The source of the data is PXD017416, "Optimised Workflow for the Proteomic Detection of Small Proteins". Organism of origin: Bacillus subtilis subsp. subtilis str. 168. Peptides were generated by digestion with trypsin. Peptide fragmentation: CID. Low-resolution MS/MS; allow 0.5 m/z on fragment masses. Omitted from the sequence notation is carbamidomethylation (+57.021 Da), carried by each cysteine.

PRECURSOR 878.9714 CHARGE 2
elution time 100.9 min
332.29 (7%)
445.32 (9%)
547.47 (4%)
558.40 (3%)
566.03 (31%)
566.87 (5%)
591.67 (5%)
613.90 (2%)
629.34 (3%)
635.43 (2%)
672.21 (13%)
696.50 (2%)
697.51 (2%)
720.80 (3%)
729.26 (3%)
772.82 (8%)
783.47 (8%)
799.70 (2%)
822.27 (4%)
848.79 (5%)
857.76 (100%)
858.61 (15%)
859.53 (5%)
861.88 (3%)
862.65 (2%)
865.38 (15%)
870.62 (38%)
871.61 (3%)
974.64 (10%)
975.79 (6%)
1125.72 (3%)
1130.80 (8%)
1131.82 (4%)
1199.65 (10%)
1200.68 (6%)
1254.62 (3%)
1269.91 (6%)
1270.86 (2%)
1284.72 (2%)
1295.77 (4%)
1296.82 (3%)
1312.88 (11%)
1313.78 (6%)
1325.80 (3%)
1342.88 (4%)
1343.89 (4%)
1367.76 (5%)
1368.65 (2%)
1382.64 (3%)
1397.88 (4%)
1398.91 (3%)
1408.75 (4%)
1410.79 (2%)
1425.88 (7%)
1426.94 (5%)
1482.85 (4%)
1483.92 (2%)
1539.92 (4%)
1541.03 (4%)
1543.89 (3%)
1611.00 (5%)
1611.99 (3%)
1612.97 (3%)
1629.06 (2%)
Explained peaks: 566.03: y11++, 672.21: y13++, 1312.88: b12, 974.64: y10, 1199.65: b11, 445.32: y5, 783.47: b7, 772.82: y15++, 1130.80: y11, 1425.88: b13, 332.29: y4, 975.79: y10 isotope, 1200.68: b11 isotope, 1313.78: b12 isotope, 1611.00: b16, 1426.94: b13 isotope, 1342.88: y13, 1539.92: b15, 1343.89: y13 isotope, 1131.82: y11 isotope, 1295.77: b12-NH3, 1397.88: a13, 1541.03: b15 isotope, 1408.75: b13-NH3, 1482.85: b14, 1325.80: y13-NH3, 558.40: y6, 1543.89: y15, 1611.99: b16 isotope, 1296.82: b12-NH3 isotope, 629.34: y7, 1284.72: a12, 1483.92: b14 isotope
Interpretation: [+43.0058]-AVSNPDRPFTAIIGGAK - 85%
Modifications: carbamylation on the N-terminus; Chemical formula: C77H125N23O24; Monoisotopic mass: 1755.9268 Da; Precursor mass error: +0.8 ppm; Intensity explained: 45%; Cleavages seen: 11 of 16; Protein match: Phosphoglycerate kinase (pgk, P40924); Location: 181-197; Organism: Bacillus subtilis; Measured neutral mass: 1755.928 Da